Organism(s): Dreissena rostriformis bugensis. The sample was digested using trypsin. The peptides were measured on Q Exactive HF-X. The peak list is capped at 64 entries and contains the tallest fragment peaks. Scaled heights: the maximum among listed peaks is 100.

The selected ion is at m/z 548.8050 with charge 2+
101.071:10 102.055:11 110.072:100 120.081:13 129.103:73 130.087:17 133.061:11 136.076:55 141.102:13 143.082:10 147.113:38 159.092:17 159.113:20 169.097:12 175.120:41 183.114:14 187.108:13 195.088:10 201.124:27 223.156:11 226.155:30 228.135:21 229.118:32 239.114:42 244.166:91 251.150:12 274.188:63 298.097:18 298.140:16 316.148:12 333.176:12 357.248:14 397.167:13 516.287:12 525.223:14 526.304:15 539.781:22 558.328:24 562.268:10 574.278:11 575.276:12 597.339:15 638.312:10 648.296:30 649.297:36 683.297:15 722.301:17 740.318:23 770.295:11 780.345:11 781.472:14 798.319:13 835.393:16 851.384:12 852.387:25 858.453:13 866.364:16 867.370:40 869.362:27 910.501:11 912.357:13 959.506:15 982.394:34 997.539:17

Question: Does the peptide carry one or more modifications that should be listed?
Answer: No reportable modification.

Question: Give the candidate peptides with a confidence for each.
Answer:
#1 VSEALAHIEK, probability 0.99

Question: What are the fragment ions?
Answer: immonium E at 102.055, immonium H at 110.072, y1-H2O at 129.103, y1-NH3 at 130.087, y1 at 147.113, a2 at 159.113, b2-H2O at 169.097, b2 at 187.108, b3-H2O at 298.140, b3 at 316.148, y4 at 526.304, y5 at 597.339, y7 at 781.472, y8 at 910.501, y9 at 997.539

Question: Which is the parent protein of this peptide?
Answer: Gamma-soluble NSF attachment protein (DPMN_174088, A0A9D4II96, Dreissena polymorpha), residues 6 to 15.

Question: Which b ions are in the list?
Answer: b2 and b3.

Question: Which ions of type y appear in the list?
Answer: y1, y4, y5, y7, y8 and y9.

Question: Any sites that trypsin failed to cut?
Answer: None were missed.